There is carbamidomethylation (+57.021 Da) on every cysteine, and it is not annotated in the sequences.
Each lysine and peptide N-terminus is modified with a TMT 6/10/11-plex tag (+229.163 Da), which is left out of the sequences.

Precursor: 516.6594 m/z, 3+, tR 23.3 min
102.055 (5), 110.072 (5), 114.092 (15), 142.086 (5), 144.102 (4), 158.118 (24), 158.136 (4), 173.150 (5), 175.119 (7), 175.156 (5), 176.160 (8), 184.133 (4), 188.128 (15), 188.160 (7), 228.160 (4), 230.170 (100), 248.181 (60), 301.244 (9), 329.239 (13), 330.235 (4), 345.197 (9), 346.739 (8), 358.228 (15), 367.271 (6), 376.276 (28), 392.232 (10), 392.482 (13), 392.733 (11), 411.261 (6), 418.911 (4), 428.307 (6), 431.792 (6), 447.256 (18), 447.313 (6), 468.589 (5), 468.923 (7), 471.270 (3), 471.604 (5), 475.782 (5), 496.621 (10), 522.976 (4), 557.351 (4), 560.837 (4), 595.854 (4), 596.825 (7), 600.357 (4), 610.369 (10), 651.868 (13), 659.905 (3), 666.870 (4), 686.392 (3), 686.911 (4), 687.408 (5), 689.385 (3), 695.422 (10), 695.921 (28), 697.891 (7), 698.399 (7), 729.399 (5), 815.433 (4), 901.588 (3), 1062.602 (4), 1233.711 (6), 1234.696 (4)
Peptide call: VVEEEKK
P(correct): 90%
Modified residues: only the fixed ones | Molecular formula: C61[13C]12H125N12[15N]3O20 | Mass error: +1.6 ppm | Explained intensity: 31% | Backbone bonds with an ion: 6 of 6 | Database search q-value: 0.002 | Residues the ladder does not order: none
Labelled peaks:
* 376.276 = y(1)
* 367.271 = y(2)(2+)
* 431.792 = y(3)(2+)
* 560.837 = y(5)(2+)
* 610.369 = y(6)(2+)
* 329.239 = b(1)
* 428.307 = b(2)
* 557.351 = b(3)
* 686.392 = b(4)
* 815.433 = b(5)
* 301.244 = a(1)
* 102.055 = imm(E)
* 230.170 = cleaved tag

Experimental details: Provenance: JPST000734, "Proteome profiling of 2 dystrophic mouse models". Sample origin: Mus musculus. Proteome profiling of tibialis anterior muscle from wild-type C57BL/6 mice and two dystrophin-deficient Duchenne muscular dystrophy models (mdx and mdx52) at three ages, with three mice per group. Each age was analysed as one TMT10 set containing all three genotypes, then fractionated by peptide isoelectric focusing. Recorded for this sample: strain: C57BL/6 background; material: tibialis anterior muscle; health: mixed: healthy and Duchenne muscular dystrophy models; multiplexed genotypes: wild type, mdx, mdx52 (3 mice each); fraction: IEF fraction 72. The protease here was trypsin. Precursors were fragmented using HCD; instrument: Q Exactive.